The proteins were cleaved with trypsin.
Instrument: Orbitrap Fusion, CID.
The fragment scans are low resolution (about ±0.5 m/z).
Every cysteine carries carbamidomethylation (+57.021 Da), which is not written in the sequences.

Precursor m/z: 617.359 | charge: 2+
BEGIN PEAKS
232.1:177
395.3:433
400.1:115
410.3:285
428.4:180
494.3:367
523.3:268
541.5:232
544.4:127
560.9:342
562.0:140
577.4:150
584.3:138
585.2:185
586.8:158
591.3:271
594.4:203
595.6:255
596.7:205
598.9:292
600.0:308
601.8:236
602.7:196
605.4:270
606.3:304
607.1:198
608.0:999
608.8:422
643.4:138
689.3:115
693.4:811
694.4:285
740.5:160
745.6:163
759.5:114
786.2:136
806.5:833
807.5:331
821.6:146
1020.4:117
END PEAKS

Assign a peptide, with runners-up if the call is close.
LGGSILAQVYGR (0.99)

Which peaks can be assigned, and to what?
232.1 y2 | 395.3 y3 | 410.3 b5-H2O | 428.4 b5 | 494.3 y4 | 541.5 b6 | 560.9 y11(2+) | 594.4 b7-H2O | 605.4 y5-NH3 | 608.0 parent-H2O(2+) | 693.4 y6 | 694.4 y6 iso1 | 740.5 b8 | 806.5 y7 | 807.5 y7 iso1 | 821.6 b9-H2O

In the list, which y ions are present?
y2, y3, y4, y6, y7 and y11.